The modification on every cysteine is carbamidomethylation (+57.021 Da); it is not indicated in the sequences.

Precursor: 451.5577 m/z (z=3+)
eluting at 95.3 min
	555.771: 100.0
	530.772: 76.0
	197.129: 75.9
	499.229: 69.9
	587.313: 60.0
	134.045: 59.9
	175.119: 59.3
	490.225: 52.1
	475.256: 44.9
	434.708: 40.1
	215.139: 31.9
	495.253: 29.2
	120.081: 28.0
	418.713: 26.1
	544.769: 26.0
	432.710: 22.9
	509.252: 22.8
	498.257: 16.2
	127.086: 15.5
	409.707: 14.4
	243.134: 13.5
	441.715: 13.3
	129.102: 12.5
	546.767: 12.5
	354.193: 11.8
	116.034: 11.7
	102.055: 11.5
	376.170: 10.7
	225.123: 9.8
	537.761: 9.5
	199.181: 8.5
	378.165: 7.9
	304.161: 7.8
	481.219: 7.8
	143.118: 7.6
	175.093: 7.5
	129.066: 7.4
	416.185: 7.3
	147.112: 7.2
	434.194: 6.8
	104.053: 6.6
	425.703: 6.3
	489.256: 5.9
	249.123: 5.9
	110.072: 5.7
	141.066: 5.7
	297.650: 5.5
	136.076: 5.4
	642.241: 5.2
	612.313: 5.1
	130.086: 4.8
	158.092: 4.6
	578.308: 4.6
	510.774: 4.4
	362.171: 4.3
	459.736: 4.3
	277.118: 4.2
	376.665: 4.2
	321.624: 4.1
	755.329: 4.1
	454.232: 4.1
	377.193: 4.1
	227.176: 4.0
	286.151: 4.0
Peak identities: none made
Assignment: no reliable match
Neutral mass: 1351.651 Da

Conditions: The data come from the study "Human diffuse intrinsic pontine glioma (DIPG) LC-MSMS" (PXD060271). Material from Homo sapiens was analysed. Digest: trypsin. The measurements used Q Exactive HF as the mass spectrometer and HCD for fragmentation.